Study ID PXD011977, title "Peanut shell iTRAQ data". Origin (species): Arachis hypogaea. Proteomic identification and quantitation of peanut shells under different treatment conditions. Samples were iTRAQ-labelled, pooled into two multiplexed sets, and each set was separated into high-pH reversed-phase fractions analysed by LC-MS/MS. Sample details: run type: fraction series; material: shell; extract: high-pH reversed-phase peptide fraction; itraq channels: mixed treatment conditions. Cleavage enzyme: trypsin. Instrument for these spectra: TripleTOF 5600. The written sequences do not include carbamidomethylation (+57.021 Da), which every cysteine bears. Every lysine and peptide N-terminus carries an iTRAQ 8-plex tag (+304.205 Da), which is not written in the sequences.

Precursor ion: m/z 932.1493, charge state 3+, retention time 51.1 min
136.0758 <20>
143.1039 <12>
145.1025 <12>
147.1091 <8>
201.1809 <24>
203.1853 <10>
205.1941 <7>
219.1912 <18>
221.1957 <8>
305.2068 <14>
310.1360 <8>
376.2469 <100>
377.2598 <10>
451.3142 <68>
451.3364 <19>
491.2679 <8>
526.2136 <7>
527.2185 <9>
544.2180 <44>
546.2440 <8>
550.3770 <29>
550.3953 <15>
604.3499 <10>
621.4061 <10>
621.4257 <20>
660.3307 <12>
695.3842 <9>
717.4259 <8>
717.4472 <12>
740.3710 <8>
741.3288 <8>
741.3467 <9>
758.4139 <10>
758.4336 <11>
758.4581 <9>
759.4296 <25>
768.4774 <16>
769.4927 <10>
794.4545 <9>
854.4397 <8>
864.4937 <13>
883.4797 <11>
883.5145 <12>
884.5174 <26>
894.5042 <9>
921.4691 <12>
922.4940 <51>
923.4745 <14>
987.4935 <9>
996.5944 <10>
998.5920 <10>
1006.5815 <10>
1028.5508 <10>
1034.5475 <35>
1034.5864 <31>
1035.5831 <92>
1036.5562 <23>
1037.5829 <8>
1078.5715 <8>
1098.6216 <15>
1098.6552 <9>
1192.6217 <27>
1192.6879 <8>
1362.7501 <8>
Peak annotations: y_1 +K (451.31) | y_3 +ED (695.38) | y_4 +V (794.45) | y_6 +SF (1028.55) | b_1 +A (376.25) | b_2 +D (491.27) | b_3 +L (604.35) | b_4 +L (717.45) | b_5 +F (864.49) | b_8 +VDN (1192.62) | immonium Y (136.08)
Top candidate: ADLLFVDNPVGTGYSFVEDK
Match confidence: 90%
Not ruled out: nothing close
Molecular formula: C114[13C]14H196N28[15N]2O39; Theoretical neutral mass: 2793.4686 Da; Precursor mass error: -15.2 ppm; Stretches of unproven order: V6-N8, P9-Y14, S15-F16, E18-D19